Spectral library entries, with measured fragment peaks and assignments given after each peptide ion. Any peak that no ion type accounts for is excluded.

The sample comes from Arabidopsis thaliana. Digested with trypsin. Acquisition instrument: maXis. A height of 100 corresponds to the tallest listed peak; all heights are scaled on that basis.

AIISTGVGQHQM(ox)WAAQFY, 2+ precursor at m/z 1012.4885
329.148	36	y2
347.174	17	int AQF
439.196	19	y3-H2O
457.206	16	y3
528.245	21	y4
543.313	16	b6
642.382	13	b7
748.868	34	b14^2+
820.367	12	y14^2+
848.415	99	b16^2+
921.952	100	b17^2+
1382.595	19	y11
1425.703	29	b13
1496.729	51	b14
1567.770	22	b15
Confidence in the match: 98%

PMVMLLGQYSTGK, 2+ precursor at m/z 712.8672
229.102	52	b2
328.168	87	b3
431.212	19	a4
459.209	62	b4
549.286	26	y10^2+
555.274	24	y5
740.355	91	y7
853.439	100	y8
966.521	75	y9
1097.565	68	y10
1196.632	64	y11
1327.670	23	y12
Confidence in the match: 99%